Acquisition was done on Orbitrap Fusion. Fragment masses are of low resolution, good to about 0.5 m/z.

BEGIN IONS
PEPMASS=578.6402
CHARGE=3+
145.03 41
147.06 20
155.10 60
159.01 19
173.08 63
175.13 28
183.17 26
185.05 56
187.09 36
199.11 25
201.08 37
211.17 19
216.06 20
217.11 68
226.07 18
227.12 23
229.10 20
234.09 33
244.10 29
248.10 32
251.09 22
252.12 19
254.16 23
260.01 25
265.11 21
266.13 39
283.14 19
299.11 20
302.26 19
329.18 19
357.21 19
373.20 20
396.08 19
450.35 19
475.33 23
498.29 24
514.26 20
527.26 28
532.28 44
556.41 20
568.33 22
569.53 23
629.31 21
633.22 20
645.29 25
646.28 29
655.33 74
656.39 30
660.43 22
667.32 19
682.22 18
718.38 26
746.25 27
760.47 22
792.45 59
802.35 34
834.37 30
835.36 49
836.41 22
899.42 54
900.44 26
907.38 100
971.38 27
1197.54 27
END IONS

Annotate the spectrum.
  155.10 y1 +K[Label:13C(6)15N(2)]
  283.14 y2 +Q
  396.08 y3 +L
  568.33 y5 +GD
  655.33 y6 +S
  802.35 y7 +F
  899.42 y8 +P
  450.35 y8^2
  1197.54 y11 +PSN
  667.32 y12^2 +K[Label:13C(6)15N(2)]
  173.08 b2 +AT
  201.08 b4^2 +VE
  835.36 b8
  265.11 y2-H2O
  266.13 y2-NH3
  498.29 y9-H2O^2
  254.16 b3-H2O
  145.03 a2
  244.10 a3
  373.20 a4
  656.39 y6 isotope
  836.41 b8 isotope
  900.44 y8 isotope

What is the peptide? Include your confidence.
1. ATVEK[Label:13C(6)15N(2)]PSNPFSGDLQK[Label:13C(6)15N(2)] [near certain, 99%]

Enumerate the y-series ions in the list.
y1, y2, y3, y5, y6, y7, y8, y11 and y12.

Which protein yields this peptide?
Numb-like protein (NUMBL, Q9Y6R0), residues 588 to 603.

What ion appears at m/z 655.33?
m/z 655.33 represents y6, namely the last 6 residues (SGDLQK), charge 1+.